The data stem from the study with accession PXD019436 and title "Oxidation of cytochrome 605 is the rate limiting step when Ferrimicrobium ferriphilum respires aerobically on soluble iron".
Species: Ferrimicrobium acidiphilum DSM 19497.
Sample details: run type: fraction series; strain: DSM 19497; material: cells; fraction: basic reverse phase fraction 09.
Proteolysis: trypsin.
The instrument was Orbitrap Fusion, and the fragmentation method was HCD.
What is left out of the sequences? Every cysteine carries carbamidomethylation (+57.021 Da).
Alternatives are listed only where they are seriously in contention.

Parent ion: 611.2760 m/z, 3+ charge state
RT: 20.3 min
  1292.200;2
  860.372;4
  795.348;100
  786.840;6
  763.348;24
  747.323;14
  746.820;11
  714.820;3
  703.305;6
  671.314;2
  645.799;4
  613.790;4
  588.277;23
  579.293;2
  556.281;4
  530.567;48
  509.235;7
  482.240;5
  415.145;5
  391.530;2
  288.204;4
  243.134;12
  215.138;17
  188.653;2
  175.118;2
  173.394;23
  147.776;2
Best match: IEPSDDPDRM[+15.9949]NEELR 99%
Mods: oxidation on M10
Precursor error: +0.4 ppm
Cleavages seen: 8 of 14
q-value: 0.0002
Protein match: Putative propionyl-CoA carboxylase beta chain 5 (accD52, A0A0D8FUH9)
Position in protein: 256-270
Taxon: Ferrimicrobium acidiphilum
Termini: one end was not made by the enzyme
Residues the ladder does not order: I1-E2, P7-D8, R9-E13
Ions assigned:
y1 175.12
y2 288.20
y7++ 482.24
y9++ 588.28
y10++ 645.80
y11++ 703.31
y12++ 746.82
y13++ 795.35
y13+++ 530.57
b2 243.13
y9-CH4SO++ 556.28
y10-CH4SO++ 613.79
y12-CH4SO++ 714.82
y13-CH4SO++ 763.35
y13-NH3++ 786.84
a2 215.14
internal-PSDD 415.15
y12++ M+1 747.32